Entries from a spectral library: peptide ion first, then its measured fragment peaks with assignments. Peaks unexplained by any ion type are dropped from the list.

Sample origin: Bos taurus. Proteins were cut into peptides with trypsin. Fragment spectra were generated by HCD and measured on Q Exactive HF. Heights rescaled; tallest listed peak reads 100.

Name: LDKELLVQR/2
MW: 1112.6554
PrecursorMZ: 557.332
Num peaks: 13
175.119 82 y(1)
201.123 54 a(2)
229.119 55 b(2)
402.246 22 y(3)
443.277 24 y(7)^2+
458.263 12 a(4)
469.227 28 b(4)-17
486.255 20 b(4)
500.795 14 y(8)^2+
515.331 44 y(4)
628.412 81 y(5)
757.455 100 y(6)
1000.578 19 y(8)
Posterior probability: 0.99

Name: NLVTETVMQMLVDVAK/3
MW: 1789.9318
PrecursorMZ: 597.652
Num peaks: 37
129.101 5 y(1)-18
147.112 13 y(1)
200.140 100 a(2)
201.125 13 y(2)-17
217.138 15 int(ML-28)
218.150 31 y(2)
228.135 46 b(2)
245.133 6 int(ML)
260.108 24 int(MQ)
286.140 7 int(DVA)
314.134 18 int(TET-18)
317.220 25 y(3)
327.201 41 b(3)
328.186 14 int(LVD)
332.145 12 int(TET)
373.191 6 int(QML)
410.235 10 b(4)-18
411.224 5 b(4)-17
428.252 8 b(4)
431.214 10 int(VTET)
432.245 36 y(4)
443.244 14 y(8)-18^2+
459.225 14 int(MLVD)
531.314 47 y(5)
539.281 8 b(5)-18
557.294 8 b(5)
558.292 9 y(10)-18^2+
640.330 30 b(6)-18
644.396 60 y(6)
658.343 21 b(6)
739.396 13 b(7)-18
775.435 61 y(7)
885.485 6 y(8)-18
886.462 27 y(8)-17
903.495 36 y(8)
1034.531 26 y(9)
1234.662 7 y(11)
Posterior probability: 0.99

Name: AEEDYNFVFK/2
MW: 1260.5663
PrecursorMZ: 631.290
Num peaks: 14
120.081 34 imm(F)
129.102 22 y(1)-18
130.085 12 y(1)-17
136.076 36 imm(Y)
147.113 36 y(1)
173.092 100 a(2)
201.087 55 b(2)
294.183 28 y(2)
393.249 13 y(3)
540.314 14 y(4)
654.357 17 y(5)
817.428 14 y(6)
932.460 20 y(7)
1061.495 24 y(8)
Posterior probability: 0.99

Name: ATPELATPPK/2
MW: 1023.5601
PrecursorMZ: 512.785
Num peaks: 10
129.102 53 y(1)-18
130.086 21 y(1)-17
145.097 64 a(2)
147.113 85 y(1)
173.092 52 b(2)
244.168 24 y(2)
341.219 100 y(3)
426.744 66 y(8)^2+
755.429 30 y(7)
852.472 41 y(8)
Posterior probability: 0.98